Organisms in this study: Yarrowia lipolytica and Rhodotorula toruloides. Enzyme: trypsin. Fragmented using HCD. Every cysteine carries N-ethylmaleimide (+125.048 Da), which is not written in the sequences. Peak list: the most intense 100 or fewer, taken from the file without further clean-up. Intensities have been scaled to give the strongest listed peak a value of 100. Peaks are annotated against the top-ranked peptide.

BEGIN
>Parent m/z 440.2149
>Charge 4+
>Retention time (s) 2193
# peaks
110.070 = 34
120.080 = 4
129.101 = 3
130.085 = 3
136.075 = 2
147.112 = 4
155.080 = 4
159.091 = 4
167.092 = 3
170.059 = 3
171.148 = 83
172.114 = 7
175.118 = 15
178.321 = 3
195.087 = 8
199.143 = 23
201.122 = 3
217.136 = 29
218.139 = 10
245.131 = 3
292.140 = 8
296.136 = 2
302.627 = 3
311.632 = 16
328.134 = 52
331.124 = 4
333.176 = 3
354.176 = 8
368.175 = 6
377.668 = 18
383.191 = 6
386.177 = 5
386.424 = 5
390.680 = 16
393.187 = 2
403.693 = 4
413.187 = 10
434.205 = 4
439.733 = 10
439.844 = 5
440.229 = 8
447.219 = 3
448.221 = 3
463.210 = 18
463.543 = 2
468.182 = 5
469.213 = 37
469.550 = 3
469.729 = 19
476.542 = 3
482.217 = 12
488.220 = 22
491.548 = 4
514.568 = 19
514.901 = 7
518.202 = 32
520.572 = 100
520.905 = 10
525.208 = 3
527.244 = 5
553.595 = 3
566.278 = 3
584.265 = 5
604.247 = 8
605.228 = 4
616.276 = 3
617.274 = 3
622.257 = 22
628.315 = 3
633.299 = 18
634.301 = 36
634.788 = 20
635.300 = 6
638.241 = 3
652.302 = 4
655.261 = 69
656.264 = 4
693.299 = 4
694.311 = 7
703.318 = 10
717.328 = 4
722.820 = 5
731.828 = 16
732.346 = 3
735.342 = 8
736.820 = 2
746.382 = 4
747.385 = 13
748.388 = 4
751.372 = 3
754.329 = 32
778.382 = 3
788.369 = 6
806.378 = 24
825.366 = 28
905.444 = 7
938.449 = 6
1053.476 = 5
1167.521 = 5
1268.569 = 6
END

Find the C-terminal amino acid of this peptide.
Arginine, written R.

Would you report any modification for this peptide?
No, none to report.

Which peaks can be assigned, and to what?
110.07 immonium H | 155.08 PG internal | 167.09 GH-CO internal | 171.15 a2 | 175.12 y1 | 195.09 GH internal | 199.14 b2 | 292.14 PGH internal | 296.14 GHT internal | 328.13 y4(2+) | 331.12 TND internal | 377.67 y5(2+) | 390.68 y13(4+) | 393.19 PGHT internal | 413.19 y6(2+) | 468.18 HTND internal | 469.21 y11(3+) | 469.55 y11(3+) M+1 | 469.73 y7(2+) | 488.22 y12(3+) | 518.20 y3 | 520.57 y13(3+) | 520.91 y13(3+) M+1 | 527.24 y8(2+) | 553.60 y14(3+) | 584.27 y9(2+) | 622.26 PGHTND internal | 634.79 y10(2+) | 638.24 y4-NH3 | 655.26 y4 | 656.26 y4 M+1 | 694.31 y11-H2O(2+) | 703.32 y11(2+) | 722.82 y12-H2O(2+) | 731.83 y12(2+) | 754.33 y5 | 825.37 y6 | 938.45 y7 | 1053.48 y8 | 1167.52 y9 | 1268.57 y10

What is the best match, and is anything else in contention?
VVPGHTNDLAVHCDR (firm)